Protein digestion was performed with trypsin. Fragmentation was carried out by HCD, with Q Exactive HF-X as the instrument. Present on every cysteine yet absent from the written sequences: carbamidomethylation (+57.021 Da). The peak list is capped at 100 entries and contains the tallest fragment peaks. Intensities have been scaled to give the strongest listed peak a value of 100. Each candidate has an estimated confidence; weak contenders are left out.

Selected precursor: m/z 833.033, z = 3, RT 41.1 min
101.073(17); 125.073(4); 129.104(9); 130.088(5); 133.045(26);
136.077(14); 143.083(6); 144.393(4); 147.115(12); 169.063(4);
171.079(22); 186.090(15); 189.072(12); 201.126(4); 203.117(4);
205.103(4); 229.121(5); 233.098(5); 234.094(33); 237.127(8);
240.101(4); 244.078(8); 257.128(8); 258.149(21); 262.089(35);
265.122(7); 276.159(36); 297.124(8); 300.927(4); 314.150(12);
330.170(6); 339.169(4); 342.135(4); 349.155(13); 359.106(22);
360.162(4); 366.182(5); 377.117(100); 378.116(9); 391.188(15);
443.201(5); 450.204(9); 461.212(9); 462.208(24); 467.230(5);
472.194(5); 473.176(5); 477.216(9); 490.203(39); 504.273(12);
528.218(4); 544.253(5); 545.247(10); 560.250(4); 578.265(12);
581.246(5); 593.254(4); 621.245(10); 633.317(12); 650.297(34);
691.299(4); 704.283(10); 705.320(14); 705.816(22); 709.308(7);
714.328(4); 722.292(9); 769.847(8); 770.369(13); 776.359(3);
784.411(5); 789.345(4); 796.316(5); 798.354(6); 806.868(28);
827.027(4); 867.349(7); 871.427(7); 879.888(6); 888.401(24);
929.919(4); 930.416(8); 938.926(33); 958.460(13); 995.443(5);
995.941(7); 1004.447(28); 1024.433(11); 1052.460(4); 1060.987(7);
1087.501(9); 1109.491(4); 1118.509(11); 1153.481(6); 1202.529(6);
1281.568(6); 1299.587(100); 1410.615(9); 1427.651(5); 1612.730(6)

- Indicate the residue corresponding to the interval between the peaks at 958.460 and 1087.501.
  Spacing 129.041 -> glutamate (E), residue mass 129.043.

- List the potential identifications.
  CTDLMTYGQQPDESTHELDEK
Confidence: confident, 99%

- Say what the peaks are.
  377.12 b3; 1299.59 y11; 490.20 b4; 276.16 y2; 262.09 b2; 650.30 y11++; 938.93 y16++; 234.09 a2; 1004.45 y17++; 806.87 y14++; 133.05 a1; 462.21 a4; 888.40 y15++; 705.82 y12-NH3++; 359.11 b3-H2O; 258.15 y2-H2O; 101.07 immonium Q; 186.09 internal GQ; 391.19 y3; 705.32 y12-H2O++; 136.08 immonium Y; 349.16 internal YGQ; 958.46 y8; 314.15 internal GQQ; 147.12 y1; 504.27 y4; 633.32 y5; 1118.51 y19++; 621.25 b5; 704.28 b6-H2O; 1087.50 y9; 722.29 b6; 477.22 internal YGQQ; 129.10 y1-H2O; 450.20 internal TYGQ; 1410.62 y12-NH3; 461.21 internal TDLM; 257.13 internal QQ; 237.13 internal TY-CO; 930.42 y16-NH3++; 769.85 y13-NH3++; 244.08 b2-H2O; 867.35 b7-H2O; 871.43 y7; 265.12 internal TY; 995.94 y17-NH3++; 1060.99 y18++; 330.17 internal TDL; 1202.53 y10; 798.35 y14-NH3++; 1612.73 y14; 879.89 y15-NH3++; 1281.57 y11-H2O; 1427.65 y12; 472.19 b4-H2O; 233.10 internal MT; 229.12 internal DL; 544.25 y9++; 130.09 y1-NH3; 995.44 y17-H2O++; 929.92 y16-H2O++; 593.25 y10-NH3++; 360.16 internal DLM; 714.33 y12++; 827.03 parent-H2O+++; 342.14 internal PDE; 201.13 internal DL-CO; 1109.49 y19-H2O++; 205.10 internal MT-CO